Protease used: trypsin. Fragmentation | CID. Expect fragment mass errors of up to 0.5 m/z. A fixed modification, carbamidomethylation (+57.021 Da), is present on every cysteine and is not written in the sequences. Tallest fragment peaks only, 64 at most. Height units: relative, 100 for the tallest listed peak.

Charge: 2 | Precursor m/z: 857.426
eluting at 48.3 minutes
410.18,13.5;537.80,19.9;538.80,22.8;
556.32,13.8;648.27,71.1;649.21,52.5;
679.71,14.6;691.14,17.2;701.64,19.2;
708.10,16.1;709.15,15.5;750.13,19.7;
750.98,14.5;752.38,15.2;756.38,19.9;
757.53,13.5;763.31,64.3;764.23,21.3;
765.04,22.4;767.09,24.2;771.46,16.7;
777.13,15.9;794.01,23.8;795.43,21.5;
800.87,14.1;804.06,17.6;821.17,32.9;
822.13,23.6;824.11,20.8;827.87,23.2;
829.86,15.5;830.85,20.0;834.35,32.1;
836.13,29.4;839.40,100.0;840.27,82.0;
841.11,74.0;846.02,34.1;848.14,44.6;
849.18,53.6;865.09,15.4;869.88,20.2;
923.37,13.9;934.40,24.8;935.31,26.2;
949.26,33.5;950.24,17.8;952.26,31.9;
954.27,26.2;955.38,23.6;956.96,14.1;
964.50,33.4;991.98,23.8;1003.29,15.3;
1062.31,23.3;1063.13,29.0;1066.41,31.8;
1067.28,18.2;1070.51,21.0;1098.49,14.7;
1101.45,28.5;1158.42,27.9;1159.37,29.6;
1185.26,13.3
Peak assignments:
| m/z | ion |
|---|---|
| 648.27 | y5 |
| 763.31 | y6 |
| 1101.45 | y9 |
| 1158.42 | y10 |
| 765.04 | y13++ |
| 556.32 | b5 |
| 1066.41 | b10 |
| 410.18 | b4-H2O |
| 934.40 | b9-NH3 |
| 848.14 | precursor-H2O++ |
| 764.23 | y6 isotope |
| 1067.28 | b10 isotope |
Hits:
1) QGIEQGPQIDPEQFK	90%
Mods: none | Chemical formula: C75H116N20O26 | Calculated monoisotopic mass: 1712.8370 Da | Share of listed intensity explained: 22% | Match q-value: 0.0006 | Residues the ladder does not order: Q1-G2, I3-Q5, P7-I9, P11-K15